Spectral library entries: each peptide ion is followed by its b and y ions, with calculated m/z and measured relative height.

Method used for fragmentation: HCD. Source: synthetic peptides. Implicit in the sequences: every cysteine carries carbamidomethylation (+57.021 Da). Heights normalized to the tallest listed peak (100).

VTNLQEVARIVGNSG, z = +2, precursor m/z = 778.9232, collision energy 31
(163.071 28%) = y2
(201.123 25%) = b2
(277.114 13%) = y3
(315.166 73%) = b3
(334.136 14%) = y4
(428.250 35%) = b4
(433.204 17%) = y5
(506.283 39%) = b9^2+
(556.309 20%) = b5
(685.352 12%) = b6
(702.389 26%) = y7
(773.426 63%) = y8
(855.457 13%) = b8
(872.495 58%) = y9
(1001.537 100%) = y10
(1011.558 30%) = b9
(1124.642 36%) = b10
(1129.596 97%) = y11
(1223.711 69%) = b11
(1242.680 30%) = y12
(1280.732 18%) = b12
(1356.723 24%) = y13

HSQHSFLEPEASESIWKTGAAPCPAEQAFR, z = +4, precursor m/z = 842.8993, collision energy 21
(409.711 18%) = y7^2+
(483.725 32%) = b8^2+
(538.253 100%) = y9^2+
(573.772 9%) = y10^2+
(596.773 5%) = b10^2+
(632.291 14%) = b11^2+
(675.807 9%) = b12^2+
(740.329 9%) = b13^2+
(741.687 9%) = b20^3+
(765.366 23%) = b21^3+
(783.845 5%) = b14^2+
(801.718 23%) = y22^3+
(818.416 41%) = y7
(837.400 14%) = b7
(840.387 9%) = b15^2+
(845.412 14%) = y15^2+
(851.061 9%) = b23^3+
(901.954 9%) = y16^2+
(933.426 9%) = b16^2+
(945.470 9%) = y17^2+
(966.443 27%) = b8
(1009.991 9%) = y18^2+
(1053.507 9%) = y19^2+
(1075.499 32%) = y9
(1076.508 18%) = b19^2+
(1089.026 5%) = y20^2+
(1112.027 9%) = b20^2+
(1147.545 73%) = b21^2+
(1202.073 14%) = y22^2+
(1276.087 9%) = b23^2+

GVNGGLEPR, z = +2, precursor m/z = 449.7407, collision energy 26
(157.097 29%) = b2
(175.119 4%) = y1
(257.653 1%) = y4^2+
(271.140 8%) = b3
(272.172 45%) = y2
(314.674 2%) = y6^2+
(328.162 4%) = b4
(371.696 11%) = y7^2+
(401.214 27%) = y3
(514.298 16%) = y4
(571.320 32%) = y5
(628.341 66%) = y6
(742.384 100%) = y7

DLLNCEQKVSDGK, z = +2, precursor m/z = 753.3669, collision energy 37
(147.113 11%) = y1
(204.134 70%) = y2
(229.118 100%) = b2
(319.161 19%) = y3
(342.202 13%) = b3
(406.193 55%) = y4
(456.245 5%) = b4
(505.262 32%) = y5
(525.748 13%) = y9^2+
(582.769 14%) = y10^2+
(616.276 5%) = b5
(633.357 24%) = y6
(639.311 7%) = y11^2+
(761.415 16%) = y7
(890.458 17%) = y8
(1050.488 23%) = y9
(1100.541 6%) = b9
(1164.531 30%) = y10
(1277.615 11%) = y11

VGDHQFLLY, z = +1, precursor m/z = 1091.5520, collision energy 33
(182.081 2%) = y1
(272.124 1%) = b3
(295.165 2%) = y2
(409.183 39%) = b4
(537.242 100%) = b5
(684.310 91%) = b6
(797.394 71%) = b7
(820.435 4%) = y6
(910.478 22%) = b8

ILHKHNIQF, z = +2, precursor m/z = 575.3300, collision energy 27
(166.086 10%) = y1
(227.175 14%) = b2
(294.145 30%) = y2
(364.234 21%) = b3
(372.219 7%) = b6^2+
(428.761 23%) = b7^2+
(462.246 100%) = y7^2+
(492.329 14%) = b4
(492.791 93%) = b8^2+
(518.788 39%) = y8^2+
(658.331 18%) = y5
(743.431 16%) = b6
(786.426 24%) = y6
(856.515 56%) = b7
(923.485 40%) = y7
(984.574 7%) = b8

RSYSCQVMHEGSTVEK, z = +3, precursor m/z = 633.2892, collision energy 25
(147.113 37%) = y1
(276.155 17%) = y2
(391.666 17%) = b6^2+
(441.200 19%) = b7^2+
(443.717 33%) = y8^2+
(509.237 27%) = y9^2+
(575.250 38%) = b9^2+
(620.325 45%) = y6
(639.771 33%) = b10^2+
(654.266 7%) = b5
(749.368 31%) = y7
(762.322 25%) = b13^2+
(782.325 24%) = b6
(811.856 29%) = b14^2+
(876.377 100%) = b15^2+
(881.393 31%) = b7
(886.427 42%) = y8
(1012.434 24%) = b8
(1017.467 24%) = y9

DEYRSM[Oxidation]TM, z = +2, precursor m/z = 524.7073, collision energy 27
(150.058 46%) = y1
(245.077 62%) = b2
(251.106 49%) = y2
(326.140 1%) = b5^2+
(398.141 2%) = y3
(399.658 9%) = b6^2+
(408.140 2%) = b3
(450.182 16%) = b7^2+
(485.173 3%) = y4
(564.241 24%) = b4
(641.275 26%) = y5
(651.273 12%) = b5
(798.309 72%) = b6
(804.338 100%) = y6
(899.356 53%) = b7
(933.380 1%) = y7

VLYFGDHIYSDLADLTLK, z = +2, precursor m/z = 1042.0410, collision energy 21
(147.113 28%) = y1
(213.160 18%) = b2
(260.197 17%) = y2
(361.245 36%) = y3
(474.329 53%) = y4
(589.356 15%) = y5
(694.875 16%) = y12^2+
(773.477 37%) = y7
(805.380 20%) = b14^2+
(832.399 38%) = b7
(854.433 55%) = y15^2+
(912.446 26%) = b16^2+
(935.965 100%) = y16^2+
(945.483 77%) = b8
(975.536 28%) = y9
(992.507 23%) = y17^2+
(1108.546 34%) = b9
(1138.599 79%) = y10
(1251.683 38%) = y11
(1310.605 28%) = b11
(1388.742 32%) = y12
(1560.790 24%) = y14
(1609.753 40%) = b14
(1722.837 15%) = b15

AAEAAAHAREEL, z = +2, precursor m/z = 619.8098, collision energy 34
(132.102 6%) = y1
(143.081 92%) = b2
(272.124 100%) = b3
(343.161 57%) = b4
(377.696 37%) = y6^2+
(413.214 22%) = y7^2+
(414.198 30%) = b5
(425.220 4%) = b9^2+
(448.733 30%) = y8^2+
(484.251 49%) = y9^2+
(485.235 10%) = b6
(489.741 7%) = b10^2+
(546.288 22%) = y4
(548.773 42%) = y10^2+
(554.263 27%) = b11^2+
(584.291 32%) = y11^2+
(617.325 66%) = y5
(622.294 11%) = b7
(693.331 4%) = b8
(754.384 98%) = y6
(825.421 98%) = y7
(849.433 3%) = b9
(896.458 87%) = y8
(967.496 58%) = y9
(978.475 2%) = b10
(1096.538 24%) = y10
(1107.518 1%) = b11
(1167.575 2%) = y11

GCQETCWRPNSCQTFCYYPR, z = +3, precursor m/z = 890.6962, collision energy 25
(218.059 47%) = b2
(272.172 20%) = y2
(346.118 21%) = b3
(435.235 14%) = y3
(453.202 9%) = y6^2+
(475.161 19%) = b4
(576.208 11%) = b5
(736.239 12%) = b6
(758.329 21%) = y5
(768.792 14%) = b12^2+
(796.835 43%) = y12^2+
(874.885 59%) = y13^2+
(883.346 14%) = b14^2+
(905.397 29%) = y6
(967.925 52%) = y14^2+
(1006.445 34%) = y7
(1047.940 73%) = y15^2+
(1078.419 25%) = b8
(1098.464 98%) = y16^2+
(1134.504 9%) = y8
(1162.985 100%) = y17^2+
(1227.015 95%) = y18^2+

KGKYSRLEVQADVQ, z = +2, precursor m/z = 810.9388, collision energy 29
(147.076 26%) = y1
(186.124 2%) = b2
(246.145 14%) = y2
(314.219 4%) = b3
(361.172 2%) = y3
(432.209 3%) = y4
(481.775 1%) = b8^2+
(531.309 3%) = b9^2+
(560.267 4%) = y5
(595.338 14%) = b10^2+
(630.857 17%) = b11^2+
(659.336 2%) = y6
(688.370 100%) = b12^2+
(718.381 2%) = y12^2+
(720.415 3%) = b6
(737.904 71%) = b13^2+
(746.891 4%) = y13^2+
(833.499 2%) = b7
(962.542 9%) = b8
(1061.610 10%) = b9
(1144.596 3%) = y10
(1189.669 8%) = b10
(1260.706 5%) = b11
(1307.659 4%) = y11
(1375.733 17%) = b12
(1474.801 8%) = b13
(1492.775 4%) = y13